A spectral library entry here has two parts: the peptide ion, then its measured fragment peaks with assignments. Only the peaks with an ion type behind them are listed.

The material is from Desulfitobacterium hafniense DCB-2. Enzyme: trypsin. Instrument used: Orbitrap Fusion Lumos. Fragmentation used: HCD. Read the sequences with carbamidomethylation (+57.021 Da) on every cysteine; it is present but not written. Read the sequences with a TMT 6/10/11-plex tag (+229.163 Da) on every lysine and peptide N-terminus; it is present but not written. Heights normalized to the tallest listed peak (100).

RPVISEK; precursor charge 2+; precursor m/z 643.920
- 230.173 | 100 cleaved tag
- 310.217 | 6 internal-PVI
- 376.281 | 37 y_1
- 386.277 | 84 b_1
- 505.326 | 14 y_2
- 554.405 | 7 a_3
- 565.373 | 22 b_3-NH3
- 592.358 | 42 y_3
- 635.409 | 80 prec-NH3++
- 678.459 | 16 b_4-NH3
- 705.444 | 24 y_4
- 765.493 | 6 b_5-NH3
- 804.513 | 6 y_5
- 883.565 | 13 y_6-H2O
- 901.567 | 88 y_6
- 911.563 | 13 b_6
Conf.: firm

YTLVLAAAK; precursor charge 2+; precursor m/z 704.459
- 187.146 | 4 internal-TL-CO
- 215.141 | 6 internal-TL
- 230.172 | 100 cleaved tag
- 314.210 | 5 internal-TLV
- 365.242 | 25 a_1
- 376.279 | 34 y_1
- 393.237 | 44 b_1
- 447.317 | 33 y_2
- 466.291 | 13 a_2
- 476.275 | 8 b_2-H2O
- 494.286 | 60 b_2
- 518.355 | 38 y_3
- 579.376 | 20 a_3
- 589.360 | 9 b_3-H2O
- 589.393 | 47 y_4
- 607.371 | 79 b_3
- 678.445 | 13 a_4
- 695.453 | 4 prec-H2O++
- 702.478 | 54 y_5
- 706.440 | 83 b_4
- 791.530 | 4 a_5
- 801.547 | 29 y_6
- 819.525 | 52 b_5
- 890.563 | 44 b_6
- 914.632 | 17 y_7
- 961.601 | 25 b_7
- 1015.681 | 21 y_8
- 1032.638 | 9 b_8
Conf.: firm

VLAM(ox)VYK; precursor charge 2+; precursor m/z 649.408
- 136.077 | 4 Imm-Y
- 230.172 | 100 cleaved tag
- 301.246 | 37 a_1
- 329.242 | 36 b_1
- 376.279 | 16 y_1
- 414.331 | 5 a_2
- 442.327 | 22 b_2
- 513.364 | 22 b_3
- 539.344 | 20 y_2
- 596.402 | 13 b_4-CH4SO
- 617.408 | 53 prec-CH4SO++
- 638.413 | 10 y_3
- 660.400 | 5 b_4
- 695.472 | 7 b_5-CH4SO
- 721.451 | 14 y_4-CH4SO
- 792.488 | 15 y_5-CH4SO
- 905.573 | 17 y_6-CH4SO
- 969.571 | 8 y_6
Conf.: firm

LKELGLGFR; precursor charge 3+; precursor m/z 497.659
- 120.082 | 24 Imm-F
- 158.094 | 14 y_1-NH3
- 175.121 | 32 y_1
- 230.173 | 100 cleaved tag
- 315.263 | 12 a_1
- 343.258 | 14 b_1
- 415.286 | 14 b_3++
- 500.340 | 24 b_5++
- 549.320 | 12 y_5
- 556.883 | 10 b_6++
- 557.384 | 13 b_6++ 13C
- 585.394 | 18 b_7++
- 662.406 | 13 y_6
Conf.: firm